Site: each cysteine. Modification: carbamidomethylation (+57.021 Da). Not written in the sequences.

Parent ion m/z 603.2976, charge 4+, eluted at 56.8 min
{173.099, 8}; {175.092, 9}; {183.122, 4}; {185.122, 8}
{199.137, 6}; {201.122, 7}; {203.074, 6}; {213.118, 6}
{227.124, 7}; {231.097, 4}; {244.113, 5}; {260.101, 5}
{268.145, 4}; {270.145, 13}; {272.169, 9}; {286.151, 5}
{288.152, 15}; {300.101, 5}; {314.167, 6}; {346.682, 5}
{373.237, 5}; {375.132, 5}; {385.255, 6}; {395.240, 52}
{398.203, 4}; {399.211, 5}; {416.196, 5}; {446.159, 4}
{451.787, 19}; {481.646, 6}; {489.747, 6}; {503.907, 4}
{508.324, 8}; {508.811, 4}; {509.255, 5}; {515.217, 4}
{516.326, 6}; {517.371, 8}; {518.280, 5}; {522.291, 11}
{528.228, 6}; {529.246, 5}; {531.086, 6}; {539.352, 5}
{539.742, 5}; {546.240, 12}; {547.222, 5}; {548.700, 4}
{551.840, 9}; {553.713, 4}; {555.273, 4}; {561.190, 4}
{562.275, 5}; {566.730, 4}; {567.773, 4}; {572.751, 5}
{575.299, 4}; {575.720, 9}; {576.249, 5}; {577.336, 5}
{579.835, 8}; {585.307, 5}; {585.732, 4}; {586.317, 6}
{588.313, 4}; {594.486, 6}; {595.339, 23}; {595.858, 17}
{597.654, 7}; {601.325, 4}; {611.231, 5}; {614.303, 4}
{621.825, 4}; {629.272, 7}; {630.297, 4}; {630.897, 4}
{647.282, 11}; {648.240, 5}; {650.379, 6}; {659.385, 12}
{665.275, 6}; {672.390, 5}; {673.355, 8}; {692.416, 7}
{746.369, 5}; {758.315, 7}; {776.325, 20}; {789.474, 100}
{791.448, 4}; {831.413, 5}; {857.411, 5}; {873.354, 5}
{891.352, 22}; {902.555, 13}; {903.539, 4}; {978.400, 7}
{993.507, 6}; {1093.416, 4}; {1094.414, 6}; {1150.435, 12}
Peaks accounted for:
- y(2), 272.169
- y(3), 385.255
- y(6), 692.416
- y(7), 789.474
- y(7) 2+, 395.240
- y(8), 902.555
- y(8) 2+, 451.787
- y(9) 2+, 508.324
- y(10) 2+, 551.840
- y(13) 2+, 659.385
- b(2), 286.151
- b(4), 546.240
- b(5), 647.282
- b(6), 776.325
- b(7), 891.352
- b(9), 1093.416
- b(10), 1150.435
- b(10) 2+, 575.720
- y(13)-H2O 2+, 650.379
- b(4)-H2O, 528.228
- b(5)-H2O, 629.272
- b(6)-H2O, 758.315
- internal-SL, 201.122
- internal-ET, 231.097
Best hit: ERMETEDSDGASSLLPGLHLPR, probability 0.99
Chemical formula: C100H164N30O37S | Mass error: +0.8 ppm | Share of listed intensity explained: 45% | Bonds covered: 14 of 21 | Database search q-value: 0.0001 | Protein's organism: Toxoplasma gondii | Neutral mass: 2409.161 Da | Order taken from the database: E1-R2, M3-E4, S8-D9, A11-S12, G17-H19, P21-R22

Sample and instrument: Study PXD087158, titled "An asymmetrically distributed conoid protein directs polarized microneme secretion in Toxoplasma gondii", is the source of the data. Biological source: Toxoplasma gondii ME49. Experimental condition: extract: streptavidin enrichment of biotinylated proteins, in-gel tryptic digest. The peptides come from proteins digested with trypsin.